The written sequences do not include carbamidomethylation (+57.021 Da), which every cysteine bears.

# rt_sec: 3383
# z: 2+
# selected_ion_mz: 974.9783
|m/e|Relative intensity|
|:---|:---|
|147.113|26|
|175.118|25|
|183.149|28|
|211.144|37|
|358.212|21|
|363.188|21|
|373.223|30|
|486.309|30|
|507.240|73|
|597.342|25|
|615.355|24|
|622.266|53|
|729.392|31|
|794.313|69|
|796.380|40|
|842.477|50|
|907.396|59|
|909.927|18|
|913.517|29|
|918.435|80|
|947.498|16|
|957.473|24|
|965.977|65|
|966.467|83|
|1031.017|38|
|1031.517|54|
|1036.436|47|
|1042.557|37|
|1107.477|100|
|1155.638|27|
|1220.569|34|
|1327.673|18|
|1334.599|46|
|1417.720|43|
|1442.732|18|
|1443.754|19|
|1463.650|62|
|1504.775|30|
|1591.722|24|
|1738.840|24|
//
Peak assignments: {"147.113": "y1 +K", "363.188": "y3 +SE", "507.240": "y5 +GS", "622.266": "y6 +D", "794.313": "y8 +GD", "907.396": "y9 +L", "1036.436": "y10 +E", "1107.477": "y11 +A", "1220.569": "y12 +L", "1334.599": "y13 +N", "1463.650": "y14 +E", "1591.722": "y15 +K", "796.380": "y15(2+)", "1738.840": "y16 +F", "918.435": "y17(2+) +P", "211.144": "b2 +LP", "358.212": "b3 +F", "486.309": "b4 +K", "615.355": "b5 +E", "729.392": "b6 +N", "842.477": "b7 +L", "913.517": "b8 +A", "1042.557": "b9 +E", "1155.638": "b10 +L", "1327.673": "b12 +GD", "1442.732": "b13 +D", "909.927": "y17-NH3(2+)", "597.342": "b5-H2O", "183.149": "a2", "965.977": "precursor-H2O(2+)", "966.467": "precursor-NH3(2+)", "373.223": "internal-PFK"}
Candidate: LPFKENLAELGDDGSSEK
Reliability: very high, 99%
Close rivals: none in contention
PTMs: none
Theoretical neutral mass: 1947.9426 Da
Precursor mass error: -0.3 ppm
Explained intensity: 84%
Bond coverage: 14 of 17
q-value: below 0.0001
Observed mass: 1947.942 Da

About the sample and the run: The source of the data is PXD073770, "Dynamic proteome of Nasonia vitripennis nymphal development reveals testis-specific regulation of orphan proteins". Organism(s): Nasonia vitripennis. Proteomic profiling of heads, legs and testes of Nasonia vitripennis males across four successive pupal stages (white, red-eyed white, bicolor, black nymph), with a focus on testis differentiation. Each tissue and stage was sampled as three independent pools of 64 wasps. Protein cleavage by trypsin. Analysis was carried out on Q Exactive HF.